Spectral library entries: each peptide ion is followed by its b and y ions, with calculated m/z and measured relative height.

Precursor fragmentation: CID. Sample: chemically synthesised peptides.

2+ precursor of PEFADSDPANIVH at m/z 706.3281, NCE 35
[227.103, 90] "b2+"
[255.145, 60] "y2+"
[325.685, 10] "y6++"
[368.229, 70] "y3+"
[374.171, 150] "b3+"
[445.208, 110] "b4+"
[482.272, 60] "y4+"
[484.228, 20] "y9++"
[519.746, 20] "y10++"
[553.309, 40] "y5+"
[560.235, 350] "b5+"
[593.280, 130] "y11++"
[647.267, 130] "b6+"
[650.362, 999] "y6+"
[657.802, 100] "y12++"
[762.294, 739] "b7+"
[765.389, 170] "y7+"
[852.421, 400] "y8+"
[859.347, 20] "b8+"
[930.384, 40] "b9+"
[967.448, 350] "y9+"
[1038.485, 230] "y10+"
[1044.427, 80] "b10+"
[1157.511, 140] "b11+"
[1185.553, 370] "y11+"
[1256.579, 360] "b12+"
[1314.596, 20] "y12+"

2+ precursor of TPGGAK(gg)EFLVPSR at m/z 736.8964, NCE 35
[262.151, 10] "y2+"
[359.204, 999] "y3+"
[359.716, 160] "y6++"
[384.188, 20] "b5+"
[458.272, 320] "y4+"
[545.306, 30] "y8++"
[557.798, 30] "b10++"
[571.356, 110] "y5+"
[580.825, 40] "y9++"
[606.325, 10] "b11++"
[609.336, 60] "y10++"
[626.326, 50] "b6+"
[637.846, 330] "y11++"
[686.373, 170] "y12++"
[718.425, 170] "y6+"
[755.368, 50] "b7+"
[847.467, 160] "y7+"
[902.437, 50] "b8+"
[1015.521, 130] "b9+"
[1089.605, 80] "y8+"
[1114.589, 569] "b10+"
[1160.642, 20] "y9+"
[1217.664, 30] "y10+"
[1274.685, 50] "y11+"

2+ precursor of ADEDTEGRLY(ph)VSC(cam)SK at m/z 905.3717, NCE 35
[394.175, 40] "y3+"
[431.141, 40] "b4+"
[437.680, 70] "b8++"
[481.208, 220] "y4+"
[494.223, 40] "b9++"
[546.749, 30] "y8++"
[575.260, 140] "y9++"
[580.276, 140] "y5+"
[615.737, 110] "b10++"
[639.781, 90] "y10++"
[661.231, 120] "b6+"
[665.272, 50] "b11++"
[690.305, 430] "y11++"
[708.788, 90] "b12++"
[718.253, 30] "b7+"
[747.818, 180] "y12++"
[788.803, 140] "b13++"
[812.340, 999] "y13++"
[823.306, 210] "y6+"
[832.319, 90] "b14++"
[869.853, 300] "y14++"
[874.354, 380] "b8+"
[936.390, 50] "y7+"
[987.438, 100] "b9+"
[1149.512, 200] "y9+"
[1230.467, 150] "b10+"
[1329.536, 320] "b11+"
[1416.568, 80] "b12+"
[1576.599, 60] "b13+"
[1663.631, 30] "b14+"

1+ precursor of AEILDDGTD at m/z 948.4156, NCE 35
[314.171, 80] "b3+"
[407.141, 20] "y4+"
[427.255, 100] "b4+"
[522.168, 120] "y5+"
[542.282, 270] "b5+"
[635.252, 310] "y6+"
[657.309, 380] "b6+"
[714.330, 240] "b7+"
[748.336, 310] "y7+"
[815.378, 999] "b8+"
[877.379, 10] "y8+"

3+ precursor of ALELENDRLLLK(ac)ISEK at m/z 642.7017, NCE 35
[185.128, 10] "b2+"
[276.155, 10] "y2+"
[314.171, 30] "b3+"
[363.187, 40] "y3+"
[380.234, 30] "y6++"
[427.255, 20] "b4+"
[436.776, 20] "y7++"
[471.238, 20] "b8++"
[476.271, 50] "y4+"
[527.780, 60] "b9++"
[556.298, 10] "b5+"
[571.369, 10] "y9++"
[584.322, 140] "b10++"
[628.882, 20] "y10++"
[685.904, 60] "y11++"
[725.917, 80] "b12++"
[750.425, 160] "y12++"
[759.461, 140] "y6+"
[782.459, 60] "b13++"
[806.967, 270] "y13++"
[825.975, 50] "b14++"
[871.488, 999] "y14++"
[872.545, 110] "y7+"
[941.469, 10] "b8+"
[1054.553, 40] "b9+"
[1167.637, 20] "b10+"

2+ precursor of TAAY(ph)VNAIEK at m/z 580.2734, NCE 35
[173.092, 40] "b2+"
[244.129, 40] "b3+"
[276.155, 30] "y2+"
[389.239, 30] "y3+"
[460.277, 30] "y4+"
[487.159, 90] "b4+"
[494.231, 999] "y8++"
[529.750, 120] "y9++"
[574.320, 70] "y5+"
[673.388, 180] "y6+"
[700.270, 10] "b6+"
[771.307, 20] "b7+"
[884.391, 30] "b8+"
[916.418, 200] "y7+"
[987.455, 480] "y8+"
[1013.434, 20] "b9+"
[1058.492, 10] "y9+"

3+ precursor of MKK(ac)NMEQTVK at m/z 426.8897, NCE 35
[130.575, 60] "b2++"
[147.113, 120] "y1+"
[215.628, 20] "b3++"
[238.147, 20] "y4++"
[246.181, 60] "y2+"
[260.143, 40] "b2+"
[272.649, 100] "b4++"
[302.669, 10] "y5++"
[338.169, 110] "b5++"
[347.229, 210] "y3+"
[368.189, 180] "y6++"
[402.691, 250] "b6++"
[466.720, 50] "b7++"
[475.287, 659] "y4+"
[510.263, 140] "y8++"
[517.244, 70] "b8++"
[544.291, 120] "b4+"
[566.778, 70] "b9++"
[574.311, 999] "y9++"
[604.330, 579] "y5+"
[675.332, 40] "b5+"
[735.371, 80] "y6+"
[804.374, 20] "b6+"
[932.433, 10] "b7+"

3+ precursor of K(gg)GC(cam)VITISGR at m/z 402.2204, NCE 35
[175.119, 40] "y1+"
[216.632, 60] "y4++"
[232.140, 100] "y2+"
[267.156, 260] "y5++"
[280.136, 30] "b4++"
[300.167, 30] "b2+"
[319.172, 350] "y3+"
[323.698, 120] "y6++"
[336.679, 999] "b5++"
[373.232, 110] "y7++"
[387.202, 300] "b6++"
[432.257, 400] "y4+"
[443.744, 110] "b7++"
[453.247, 20] "y8++"
[460.197, 30] "b3+"
[481.758, 60] "y9++"
[487.260, 190] "b8++"
[515.771, 30] "b9++"
[533.304, 999] "y5+"
[559.266, 300] "b4+"
[646.388, 20] "y6+"
[672.350, 160] "b5+"
[773.397, 40] "b6+"

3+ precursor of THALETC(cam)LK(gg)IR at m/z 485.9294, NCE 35
[175.119, 190] "y1+"
[239.114, 170] "b2+"
[265.674, 100] "y3++"
[276.642, 40] "b5++"
[288.203, 659] "y2+"
[310.151, 120] "b3+"
[322.216, 150] "y4++"
[327.166, 310] "b6++"
[402.231, 250] "y5++"
[407.182, 240] "b7++"
[423.235, 80] "b4+"
[452.755, 509] "y6++"
[463.724, 220] "b8++"
[517.277, 90] "y7++"
[530.341, 999] "y3+"
[552.278, 400] "b5+"
[573.819, 70] "y8++"
[584.793, 400] "b9++"
[609.337, 490] "y9++"
[641.335, 170] "b10++"
[643.425, 789] "y4+"
[653.325, 160] "b6+"
[677.867, 80] "y10++"
[803.456, 120] "y5+"
[813.356, 230] "b7+"
[904.503, 20] "y6+"
[926.440, 140] "b8+"

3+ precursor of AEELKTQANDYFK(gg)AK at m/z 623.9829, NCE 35
[201.087, 190] "b2+"
[218.150, 30] "y2+"
[304.182, 10] "y4++"
[330.130, 110] "b3+"
[385.713, 70] "y5++"
[400.711, 10] "b7++"
[436.230, 30] "b8++"
[443.214, 100] "b4+"
[460.288, 180] "y3+"
[493.251, 60] "b9++"
[500.248, 100] "y7++"
[535.767, 90] "y8++"
[550.765, 140] "b10++"
[571.309, 30] "b5+"
[599.796, 30] "y9++"
[607.356, 519] "y4+"
[650.320, 90] "y10++"
[672.356, 30] "b6+"
[705.830, 60] "b12++"
[714.367, 210] "y11++"
[770.420, 539] "y5+"
[800.415, 70] "b7+"
[826.899, 799] "b13++"
[835.431, 999] "y13++"
[862.418, 100] "b14++"
[871.452, 110] "b8+"
[885.446, 180] "y6+"
[899.952, 110] "y14++"
[985.495, 30] "b9+"
[999.489, 70] "y7+"
[1070.526, 20] "y8+"
[1100.522, 70] "b10+"
[1263.585, 10] "b11+"

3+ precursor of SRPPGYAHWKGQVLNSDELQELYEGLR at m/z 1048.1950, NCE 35
[345.224, 140] "y3+"
[433.717, 40] "b8++"
[474.267, 110] "y4+"
[495.267, 20] "b5+"
[504.261, 20] "y8++"
[526.757, 130] "b9++"
[590.804, 220] "b10++"
[619.315, 110] "b11++"
[637.330, 300] "y5+"
[658.331, 120] "b6+"
[682.838, 10] "y11++"
[683.344, 180] "b12++"
[726.354, 10] "y12++"
[729.368, 260] "b7+"
[732.878, 480] "b13++"
[750.414, 320] "y6+"
[783.376, 10] "y13++"
[789.420, 559] "b14++"
[846.442, 380] "b15++"
[866.427, 809] "b8+"
[879.457, 410] "y7+"
[889.958, 230] "b16++"
[947.471, 609] "b17++"
[953.481, 30] "y16++"
[981.992, 30] "y17++"
[1007.516, 460] "y8+"
[1011.993, 360] "b18++"
[1052.506, 170] "b9+"
[1068.535, 170] "b19++"
[1120.600, 370] "y9+"
[1132.564, 290] "b20++"
[1139.079, 310] "y19++"
[1180.601, 220] "b10+"
[1197.085, 240] "b21++"
[1207.609, 130] "y20++"
[1237.623, 60] "b11+"
[1243.127, 90] "y21++"
[1249.642, 569] "y10+"
[1253.627, 360] "b22++"
[1335.159, 120] "b23++"
[1353.170, 30] "y23++"
[1364.669, 240] "y11+"
[1365.681, 280] "b12+"
[1399.680, 360] "b24++"
[1401.696, 80] "y24++"
[1428.191, 50] "b25++"
[1450.222, 699] "y25++"
[1451.701, 999] "y12+"
[1464.750, 30] "b13+"
[1484.733, 160] "b26++"
[1565.744, 470] "y13+"
[1577.833, 30] "b14+"
[1678.828, 370] "y14+"
[1691.876, 10] "b15+"
[1777.897, 90] "y15+"
[1778.909, 100] "b16+"
[1893.935, 20] "b17+"
[1905.955, 20] "y16+"
[1962.977, 130] "y17+"

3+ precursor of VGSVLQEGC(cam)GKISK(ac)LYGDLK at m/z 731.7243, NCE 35
[244.129, 20] "b3+"
[260.197, 100] "y2+"
[298.158, 10] "y5++"
[343.198, 20] "b4+"
[375.224, 20] "y3+"
[432.245, 60] "y4+"
[439.753, 20] "y7++"
[456.282, 50] "b5+"
[483.269, 40] "y8++"
[539.811, 30] "y9++"
[558.279, 30] "b11++"
[584.340, 60] "b6+"
[595.309, 160] "y5+"
[603.858, 20] "y10++"
[614.821, 40] "b12++"
[632.369, 40] "y11++"
[658.337, 30] "b13++"
[708.393, 120] "y6+"
[712.384, 80] "y12++"
[713.383, 130] "b7+"
[740.895, 200] "y13++"
[743.390, 20] "b14++"
[770.404, 20] "b8+"
[799.932, 40] "b15++"
[805.416, 390] "y14++"
[869.446, 719] "y15++"
[878.498, 70] "y7+"
[881.464, 70] "b16++"
[909.975, 20] "b17++"
[925.988, 999] "y16++"
[930.435, 20] "b9+"
[965.530, 190] "y8+"
[967.488, 260] "b18++"
[975.522, 200] "y17++"
[987.456, 20] "b10+"
[1019.038, 270] "y18++"
[1024.030, 60] "b19++"
[1047.549, 320] "y19++"
[1078.614, 70] "y9+"
[1115.551, 30] "b11+"
[1228.635, 20] "b12+"
[1315.667, 10] "b13+"

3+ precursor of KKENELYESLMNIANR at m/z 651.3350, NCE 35
[289.162, 140] "y2+"
[294.167, 30] "y5++"
[359.687, 40] "y6++"
[360.199, 529] "y3+"
[371.708, 30] "b6++"
[386.240, 10] "b3+"
[416.229, 40] "y7++"
[453.240, 90] "b7++"
[459.745, 30] "y8++"
[473.283, 260] "y4+"
[500.283, 30] "b4+"
[517.761, 240] "b8++"
[524.266, 30] "y9++"
[561.277, 270] "b9++"
[587.326, 889] "y5+"
[605.798, 80] "y10++"
[617.819, 999] "b10++"
[629.325, 80] "b5+"
[662.340, 30] "y11++"
[683.340, 719] "b11++"
[718.366, 949] "y6+"
[726.861, 40] "y12++"
[740.361, 380] "b12++"
[742.409, 160] "b6+"
[783.883, 30] "y13++"
[796.903, 490] "b13++"
[831.451, 180] "y7+"
[832.422, 529] "b14++"
[848.404, 20] "y14++"
[889.443, 190] "b15++"
[905.473, 120] "b7+"
[912.451, 150] "y15++"
[918.483, 210] "y8+"
[1034.515, 90] "b8+"
[1047.525, 60] "y9+"
[1121.547, 30] "b9+"
[1234.631, 30] "b10+"